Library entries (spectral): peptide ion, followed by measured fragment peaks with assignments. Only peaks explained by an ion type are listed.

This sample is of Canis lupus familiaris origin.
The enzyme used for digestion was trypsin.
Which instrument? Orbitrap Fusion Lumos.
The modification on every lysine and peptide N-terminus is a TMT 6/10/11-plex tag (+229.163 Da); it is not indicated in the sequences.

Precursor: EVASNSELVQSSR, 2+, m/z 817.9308
158.092 6 y1-NH3
175.118 27 y1
230.170 67 tag ion
262.151 8 y2
331.217 40 a1
332.156 11 y3-NH3
349.183 17 y3
359.212 100 b1
430.286 24 a2
458.281 61 b2
460.216 8 y4-NH3
477.241 17 y4
501.325 7 a3
529.318 34 b3
576.309 7 y5
616.350 19 b4
689.394 29 y6
730.393 24 b5
905.469 14 y8
918.477 12 a7
928.457 7 b7-H2O
946.467 89 b7
1002.486 12 y9-NH3
1019.510 16 y9
1031.556 9 a8
1059.552 44 b8
1106.543 38 y10
1158.620 28 b9
1177.579 72 y11
1276.648 75 y12
Confidence in the match: 99%

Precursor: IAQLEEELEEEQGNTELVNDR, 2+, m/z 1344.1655
175.119 31 y1
230.170 100 tag ion
273.119 9 y2-NH3
315.259 50 a1
343.254 60 b1
386.298 8 a2
404.189 11 y3
414.292 40 b2
503.259 8 y4
514.354 19 a3
542.351 57 b3
616.342 22 y5
627.439 9 a4
655.435 24 b4
756.483 10 a5
784.479 24 b5
846.432 7 y7
913.519 20 b6
1014.573 9 a7
1017.493 16 y9
1042.565 34 b7
1145.554 9 y10
1155.646 15 b8
1284.693 19 b9
1335.663 12 precursor-NH3 2+
1336.157 27 precursor-NH3 2+ isotope
1403.642 10 y12
Confidence in the match: 99%

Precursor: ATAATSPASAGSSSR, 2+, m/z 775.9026
158.092 10 y1-NH3
175.118 34 y1
230.170 100 tag ion
245.124 12 y2-NH3
262.151 11 y2
273.212 41 a1
301.207 61 b1
349.183 12 y3
374.260 14 a2
402.255 61 b2
445.297 15 a3
473.292 50 b3
476.209 11 y5-NH3
493.237 16 y5
544.329 52 b4
627.366 14 b5-H2O
645.376 51 b5
714.398 35 b6-H2O
732.409 77 b6
766.899 66 precursor-H2O 2+
802.370 13 y9-NH3
819.396 62 y9
900.498 17 b8
906.426 32 y10
987.530 16 b9
1007.476 45 y11
1078.513 53 y12
1149.548 50 y13
1250.599 78 y14
Confidence in the match: 99%

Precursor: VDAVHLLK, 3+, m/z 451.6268
110.071 73 imm H
223.155 12 internal-HL-CO
230.170 31 tag ion
251.150 7 internal-HL
301.243 4 a1
329.238 5 b1
370.254 4 y4 2+
376.218 8 b5 2+
376.276 40 y1
444.266 55 b2
487.309 12 a3
489.360 85 y2
515.303 88 b3
586.377 28 a4
602.445 44 y3
614.371 100 b4
739.503 7 y4
Confidence in the match: 99%

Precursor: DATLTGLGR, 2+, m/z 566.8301
158.092 18 y1-NH3
175.118 71 y1
215.113 27 y2-NH3
230.170 100 tag ion
345.197 42 b1
416.235 24 b2
499.270 13 b3-H2O
517.281 63 b3
557.823 33 precursor-H2O 2+
602.372 14 a4
616.381 15 y6
630.367 44 b4
713.407 15 b5-H2O
717.424 21 y7
731.412 43 b5
901.519 37 b7
Confidence in the match: 99%